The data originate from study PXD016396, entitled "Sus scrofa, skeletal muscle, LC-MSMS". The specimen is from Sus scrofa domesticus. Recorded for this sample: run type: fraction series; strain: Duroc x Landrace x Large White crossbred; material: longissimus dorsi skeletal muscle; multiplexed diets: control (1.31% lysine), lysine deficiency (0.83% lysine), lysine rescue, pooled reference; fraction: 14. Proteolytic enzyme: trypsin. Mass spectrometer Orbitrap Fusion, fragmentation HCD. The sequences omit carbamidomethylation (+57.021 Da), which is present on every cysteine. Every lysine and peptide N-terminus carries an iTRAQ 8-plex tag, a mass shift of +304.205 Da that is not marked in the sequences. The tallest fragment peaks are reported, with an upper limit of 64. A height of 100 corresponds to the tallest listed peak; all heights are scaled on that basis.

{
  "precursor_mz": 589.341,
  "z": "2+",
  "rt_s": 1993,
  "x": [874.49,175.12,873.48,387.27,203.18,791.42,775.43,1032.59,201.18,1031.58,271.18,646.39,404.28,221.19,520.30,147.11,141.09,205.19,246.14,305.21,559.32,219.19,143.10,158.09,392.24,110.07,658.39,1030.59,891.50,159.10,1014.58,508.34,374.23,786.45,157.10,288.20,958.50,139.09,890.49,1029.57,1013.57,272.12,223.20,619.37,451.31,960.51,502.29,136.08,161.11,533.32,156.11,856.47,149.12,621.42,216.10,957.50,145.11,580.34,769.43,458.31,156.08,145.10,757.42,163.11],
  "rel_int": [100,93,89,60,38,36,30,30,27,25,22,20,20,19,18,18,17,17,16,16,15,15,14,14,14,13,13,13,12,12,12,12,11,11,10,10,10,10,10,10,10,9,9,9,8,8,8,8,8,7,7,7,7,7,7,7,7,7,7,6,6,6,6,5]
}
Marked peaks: 158.09 (y1-17), 175.12 (y1), 271.18 (y2-17), 272.12 (internal VGD), 288.20 (y2), 387.27 (y3), 392.24 (b1), 502.29 (y4), 520.30 (b2), 559.32 (y5), 580.34 (prec-18^2), 619.37 (b3), 658.39 (y6), 769.43 (y7-17), 786.45 (y7), 791.42 (b5), 890.49 (b6)
Putative IDs:
1. SQVGDVLR - 99%
PTMs: only the fixed ones; Elemental formula: C43[13C]7H88N15[15N]O16; Theoretical neutral mass: 1176.6769 Da; Intensity explained: 32%; Order not fixed by the main ion series: none